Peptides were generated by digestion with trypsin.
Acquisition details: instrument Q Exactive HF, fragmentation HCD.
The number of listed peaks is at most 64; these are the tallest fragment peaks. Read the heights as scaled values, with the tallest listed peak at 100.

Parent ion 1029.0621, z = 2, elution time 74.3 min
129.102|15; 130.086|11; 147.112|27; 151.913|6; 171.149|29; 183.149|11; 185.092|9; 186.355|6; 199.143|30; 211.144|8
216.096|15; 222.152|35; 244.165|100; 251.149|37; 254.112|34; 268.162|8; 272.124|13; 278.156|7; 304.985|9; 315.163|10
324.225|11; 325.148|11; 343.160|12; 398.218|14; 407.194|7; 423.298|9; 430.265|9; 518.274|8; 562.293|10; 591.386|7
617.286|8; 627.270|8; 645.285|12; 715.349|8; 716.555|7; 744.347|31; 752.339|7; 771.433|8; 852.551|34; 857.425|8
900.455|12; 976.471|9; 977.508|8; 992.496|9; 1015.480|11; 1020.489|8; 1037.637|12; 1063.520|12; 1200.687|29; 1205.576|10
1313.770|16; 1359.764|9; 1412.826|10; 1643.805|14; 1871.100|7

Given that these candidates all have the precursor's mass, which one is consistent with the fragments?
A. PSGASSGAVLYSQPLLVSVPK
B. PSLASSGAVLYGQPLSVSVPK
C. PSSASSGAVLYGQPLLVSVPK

C, PSSASSGAVLYGQPLLVSVPK.

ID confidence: 99%
Peaks accounted for: 129.102 y1-H2O, 130.086 y1-NH3, 147.112 y1, 183.149 internal PL-CO, 185.092 b2, 211.144 internal PL, 216.096 internal SGA, 244.165 y2, 254.112 b3-H2O, 272.124 b3, 315.163 a4, 324.225 internal PLL, 325.148 b4-H2O, 343.160 b4, 423.298 internal PLLV, 430.265 y4, 617.286 a8, 627.270 b8-H2O, 645.285 b8, 744.347 b9, 852.551 y8, 857.425 b10, 992.496 a11, 1020.489 b11, 1037.637 y10, 1200.687 y11, 1205.576 b13, 1313.770 y12, 1412.826 y13